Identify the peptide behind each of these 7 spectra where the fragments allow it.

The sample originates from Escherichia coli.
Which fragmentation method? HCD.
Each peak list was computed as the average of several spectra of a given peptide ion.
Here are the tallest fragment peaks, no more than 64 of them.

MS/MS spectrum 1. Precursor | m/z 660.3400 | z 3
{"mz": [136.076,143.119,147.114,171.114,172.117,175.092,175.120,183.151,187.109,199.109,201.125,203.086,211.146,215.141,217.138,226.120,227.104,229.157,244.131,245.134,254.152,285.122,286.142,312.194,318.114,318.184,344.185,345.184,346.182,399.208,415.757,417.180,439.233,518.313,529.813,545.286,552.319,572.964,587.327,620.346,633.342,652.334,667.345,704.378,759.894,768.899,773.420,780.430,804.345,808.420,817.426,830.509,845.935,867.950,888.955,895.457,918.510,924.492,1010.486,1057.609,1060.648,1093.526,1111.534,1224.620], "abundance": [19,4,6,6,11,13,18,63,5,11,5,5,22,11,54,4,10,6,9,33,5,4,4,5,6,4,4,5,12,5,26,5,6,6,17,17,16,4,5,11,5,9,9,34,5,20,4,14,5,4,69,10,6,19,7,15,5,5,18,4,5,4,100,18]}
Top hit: MLTPESFDLDGVRPFVR - fair or MLTPESFDLN[Deamidated]GVRPFVR - speculative
Ion assignments for the first candidate: y14^2+ = 817.426; a2 = 217.138; y12^2+ = 704.378; b2 = 245.134; y7^2+ = 415.757; y13^2+ = 768.899; y15^2+ = 867.950; y1 = 175.120; y14^3+ = 545.286; y9^2+ = 529.813; b3 = 346.182; y7 = 830.509; y4 = 518.313; y10^2+ = 587.327; internal-LTP = 312.194; y16^2+ = 924.492; y13-H2O^2+ = 759.894; internal-LDG = 286.142; y14-H2O^2+ = 808.420; a3 = 318.184

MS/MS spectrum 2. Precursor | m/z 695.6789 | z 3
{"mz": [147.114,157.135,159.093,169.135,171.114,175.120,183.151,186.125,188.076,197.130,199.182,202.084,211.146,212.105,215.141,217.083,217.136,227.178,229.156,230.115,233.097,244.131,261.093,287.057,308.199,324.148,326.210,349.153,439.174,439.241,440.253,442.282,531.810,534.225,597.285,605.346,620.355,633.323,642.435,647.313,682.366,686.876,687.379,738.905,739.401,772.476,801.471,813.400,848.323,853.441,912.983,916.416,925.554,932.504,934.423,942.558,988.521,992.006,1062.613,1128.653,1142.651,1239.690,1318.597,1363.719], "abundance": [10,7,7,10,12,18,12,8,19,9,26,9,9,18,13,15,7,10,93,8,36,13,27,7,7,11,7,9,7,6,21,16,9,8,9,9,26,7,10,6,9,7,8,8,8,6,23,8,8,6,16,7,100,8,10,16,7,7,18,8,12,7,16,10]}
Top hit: MESNFIDWHPADIIAGLR - good
Cleavages seen: 7 of 17
Ion assignments: y9 = 925.554; a2 = 233.097; b2 = 261.093; y1 = 175.120; y10 = 1062.613; y16^2+ = 912.983; y6 = 642.435; y12 = 1363.719; y12^2+ = 682.366; internal-SNF = 349.153; y10^2+ = 531.810; y13^2+ 13C = 739.401; y13^2+ = 738.905; Imm-W = 159.093; internal-DWH = 439.174

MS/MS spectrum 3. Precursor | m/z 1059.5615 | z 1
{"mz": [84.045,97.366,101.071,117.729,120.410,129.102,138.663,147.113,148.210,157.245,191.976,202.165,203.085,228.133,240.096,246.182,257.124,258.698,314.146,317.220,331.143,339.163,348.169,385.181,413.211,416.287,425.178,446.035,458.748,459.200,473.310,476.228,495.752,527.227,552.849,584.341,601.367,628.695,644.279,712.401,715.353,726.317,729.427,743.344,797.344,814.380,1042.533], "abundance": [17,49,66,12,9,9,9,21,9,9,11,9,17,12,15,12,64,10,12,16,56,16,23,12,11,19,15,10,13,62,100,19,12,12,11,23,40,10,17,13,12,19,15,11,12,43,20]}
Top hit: MAQQQGVAVK - firm
Cleavages seen: 8 of 9
Ion assignments: y5 = 473.310; Imm-Q = 101.071; internal-QQ = 257.124; b4 = 459.200; b3 = 331.143; b8 = 814.380; y6 = 601.367; y6-NH3 = 584.341; y1 = 147.113; precursor-NH3 = 1042.533; b7-NH3 = 726.317; y4 = 416.287; b6 = 644.279; b2 = 203.085; Imm-Q-NH3 = 84.045; y3 = 317.220; y7 = 729.427; y7-NH3 = 712.401; internal-QQQ = 385.181; a7 = 715.353; internal-QQG = 314.146; y2 = 246.182; internal-GVA = 228.133; internal-QQGV = 413.211; b7 = 743.344; y1-H2O = 129.102

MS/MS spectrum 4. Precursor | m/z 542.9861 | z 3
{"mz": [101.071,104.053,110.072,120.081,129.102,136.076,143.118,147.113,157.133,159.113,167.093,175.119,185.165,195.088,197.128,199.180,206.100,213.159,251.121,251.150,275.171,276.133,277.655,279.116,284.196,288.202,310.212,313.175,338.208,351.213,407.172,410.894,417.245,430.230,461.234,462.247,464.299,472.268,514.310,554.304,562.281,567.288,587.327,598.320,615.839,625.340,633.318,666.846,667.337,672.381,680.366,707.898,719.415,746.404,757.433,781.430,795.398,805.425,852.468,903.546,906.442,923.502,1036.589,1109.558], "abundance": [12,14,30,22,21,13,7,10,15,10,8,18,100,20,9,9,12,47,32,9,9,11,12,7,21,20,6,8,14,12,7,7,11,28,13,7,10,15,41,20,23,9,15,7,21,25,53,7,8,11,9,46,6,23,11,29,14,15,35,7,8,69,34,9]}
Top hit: LVALGHLAAGVAHEIR - firm
Cleavages seen: 15 of 15
Ion assignments: a2 = 185.165; y9 = 923.502; b2 = 213.159; y14^2+ = 707.898; y8 = 852.468; y10 = 1036.589; Imm-H = 110.072; y7 = 781.430; y5 = 625.340; y12^2+ = 615.839; b3 = 284.196; y4 = 554.304; y2 = 288.202; internal-GH = 195.088; y1 = 175.119; y11^2+ = 587.327; y14^3+ = 472.268; y4^2+ = 277.655; y15^2+ = 757.433; y13^2+ = 672.381; y3 = 417.245; internal-HL = 251.150; y5^2+ = 313.175; internal-GH-CO = 167.093; b10 = 903.546

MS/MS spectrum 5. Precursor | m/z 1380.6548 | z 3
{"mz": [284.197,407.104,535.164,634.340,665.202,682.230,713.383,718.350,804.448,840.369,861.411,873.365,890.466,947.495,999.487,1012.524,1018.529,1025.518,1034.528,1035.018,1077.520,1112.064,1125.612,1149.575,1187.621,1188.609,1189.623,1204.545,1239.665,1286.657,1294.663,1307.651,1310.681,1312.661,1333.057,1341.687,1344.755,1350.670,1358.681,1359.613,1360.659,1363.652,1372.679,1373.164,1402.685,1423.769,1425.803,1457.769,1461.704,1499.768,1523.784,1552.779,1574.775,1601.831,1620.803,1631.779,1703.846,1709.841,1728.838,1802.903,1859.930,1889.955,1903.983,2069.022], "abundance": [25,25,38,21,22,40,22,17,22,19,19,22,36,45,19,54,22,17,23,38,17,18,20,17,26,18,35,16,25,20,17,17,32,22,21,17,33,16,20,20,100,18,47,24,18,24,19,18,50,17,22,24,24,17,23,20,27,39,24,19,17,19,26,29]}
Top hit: LTGSIDGVPDIYKAMMDGEAN[Deamidated]ASVELTPNMAGPAFDALEK - good
Cleavages seen: 11 of 39
Ion assignments: y13 = 1360.659; y14 = 1461.704; y9 = 947.495; b34^2+ = 1709.841; y8 = 890.466; y16 = 1703.846; y15 = 1574.775; y10 = 1018.529; y17 = 1802.903; y18 = 1889.955; y11 = 1149.575; b13-H2O = 1341.687

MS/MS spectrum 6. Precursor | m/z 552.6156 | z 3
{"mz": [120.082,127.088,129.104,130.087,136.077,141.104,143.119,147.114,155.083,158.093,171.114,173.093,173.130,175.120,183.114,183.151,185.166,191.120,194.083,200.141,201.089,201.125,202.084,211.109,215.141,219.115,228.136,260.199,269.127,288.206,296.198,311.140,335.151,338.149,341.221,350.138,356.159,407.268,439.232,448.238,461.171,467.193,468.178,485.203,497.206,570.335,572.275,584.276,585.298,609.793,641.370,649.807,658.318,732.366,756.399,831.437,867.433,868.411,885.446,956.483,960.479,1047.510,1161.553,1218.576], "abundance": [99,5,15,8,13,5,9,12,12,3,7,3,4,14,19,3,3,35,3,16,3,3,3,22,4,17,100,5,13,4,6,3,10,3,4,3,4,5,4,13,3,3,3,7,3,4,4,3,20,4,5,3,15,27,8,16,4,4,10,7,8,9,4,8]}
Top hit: LNIPGNSEVFHLC[Carbamidomethyl]R - firm
Cleavages seen: 12 of 13
Ion assignments: b2 = 228.136; Imm-F = 120.082; y5 = 732.366; b2-NH3 = 211.109; y4 = 585.298; a2 = 200.141; y6 = 831.437; y11^2+ = 658.318; y1 = 175.120; internal-PGN = 269.127; y3 = 448.238; internal-PG = 155.083; y2 = 335.151; y8 = 1047.510; y7 = 960.479; y10 = 1218.576; internal-PGNSE = 485.203; internal-PG-CO = 127.088; internal-PGNS = 356.159; y9-H2O^2+ = 572.275; y10^2+ = 609.793; y9 = 1161.553; b3 = 341.221; internal-PGNSEV = 584.276; y1-NH3 = 158.093; y11-NH3^2+ = 649.807; internal-NS = 202.084

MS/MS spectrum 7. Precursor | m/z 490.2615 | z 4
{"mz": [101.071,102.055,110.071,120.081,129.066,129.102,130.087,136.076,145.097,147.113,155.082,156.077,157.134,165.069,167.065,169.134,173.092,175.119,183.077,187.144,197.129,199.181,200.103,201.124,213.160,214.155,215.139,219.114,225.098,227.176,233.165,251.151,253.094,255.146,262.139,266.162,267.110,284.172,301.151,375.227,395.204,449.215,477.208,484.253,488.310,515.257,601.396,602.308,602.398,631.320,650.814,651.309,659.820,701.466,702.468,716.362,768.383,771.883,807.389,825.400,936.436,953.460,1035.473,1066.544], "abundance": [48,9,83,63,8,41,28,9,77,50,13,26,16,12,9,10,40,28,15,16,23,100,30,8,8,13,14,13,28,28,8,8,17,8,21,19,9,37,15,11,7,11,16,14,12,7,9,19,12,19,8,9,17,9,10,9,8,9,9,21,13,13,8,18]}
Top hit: LLTAQIN[Deamidated]HLQGHFAEHK - firm
Cleavages seen: 12 of 16
Ion assignments: a2 = 199.181; Imm-H = 110.071; internal-TA-CO = 145.097; Imm-F = 120.081; y1 = 147.113; Imm-Q = 101.071; y1-H2O = 129.102; internal-TA = 173.092; y2 = 284.172; internal-AQ = 200.103; y1-NH3 = 130.087; internal-N[Deamidated]H-CO = 225.098; b2 = 227.176; internal-LT-H2O = 197.129; y7 = 825.400; y10^2+ = 602.308; y5 = 631.320; y2-H2O = 266.162; y9 = 1066.544; internal-N[Deamidated]H = 253.094; y11^2+ = 659.820; internal-LT-CO = 187.144; internal-TAQ = 301.151; y4 = 484.253; internal-LT = 215.139; internal-FA = 219.114; y8-NH3 = 936.436; y8 = 953.460; internal-TA-H2O = 155.082; y13-NH3^2+ = 771.883; y11-NH3^2+ = 651.309; internal-EH = 267.110; Imm-E = 102.055; y7-H2O = 807.389; y12^2+ = 716.362; internal-HL = 251.151; y6 = 768.383; y11-H2O^2+ = 650.814; y3-H2O = 395.204